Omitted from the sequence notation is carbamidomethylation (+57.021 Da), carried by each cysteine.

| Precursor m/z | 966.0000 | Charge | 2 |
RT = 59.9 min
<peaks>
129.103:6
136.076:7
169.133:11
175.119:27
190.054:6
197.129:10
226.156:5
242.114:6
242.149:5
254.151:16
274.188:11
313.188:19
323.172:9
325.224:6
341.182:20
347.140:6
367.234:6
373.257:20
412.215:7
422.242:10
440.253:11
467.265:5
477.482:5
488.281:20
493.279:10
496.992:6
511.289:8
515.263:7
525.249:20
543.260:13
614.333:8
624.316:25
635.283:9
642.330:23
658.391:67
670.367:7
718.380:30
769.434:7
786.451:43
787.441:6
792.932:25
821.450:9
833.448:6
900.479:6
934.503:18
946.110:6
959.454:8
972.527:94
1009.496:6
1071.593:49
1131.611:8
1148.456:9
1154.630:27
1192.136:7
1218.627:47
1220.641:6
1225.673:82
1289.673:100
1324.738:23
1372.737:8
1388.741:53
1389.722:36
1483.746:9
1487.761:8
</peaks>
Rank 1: MASGPVVAM(ox)VWQGLDVVR
Match confidence: confident, 99%
Competing matches: none found
Mods: oxidation on M9
Monoisotopic mass: 1929.9805 Da
Precursor error: +2.6 ppm
Share of listed intensity explained: 74%
Bond coverage: 14 of 17
From protein: Nucleoside diphosphate kinase 3 (NME3, Q13232)
Protein positions: 85-102
Residues the ladder does not order: A2-S3, P5-V6, G13-L14
Explained peaks:
175.119	y1
274.188	y2
373.257	y3
488.281	y4
658.391	y6
786.451	y7
972.527	y8
1071.593	y9
1218.627	y10
1289.673	y11
1388.741	y12
792.932	y14 2+
821.450	y15 2+
900.479	y17 2+
347.140	b4
543.260	b6
642.330	b7
769.434	y7-NH3
1154.630	y10-CH4SO
1225.673	y11-CH4SO
1324.738	y12-CH4SO
525.249	b6-H2O
624.316	b7-H2O
515.263	a6
614.333	a7
169.133	internal PV-CO
197.129	internal PV
242.114	internal SGP
254.151	internal GPV
341.182	internal SGPV
367.234	internal PVVA

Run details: The sample was prepared from Homo sapiens. Fragmentation technique: HCD.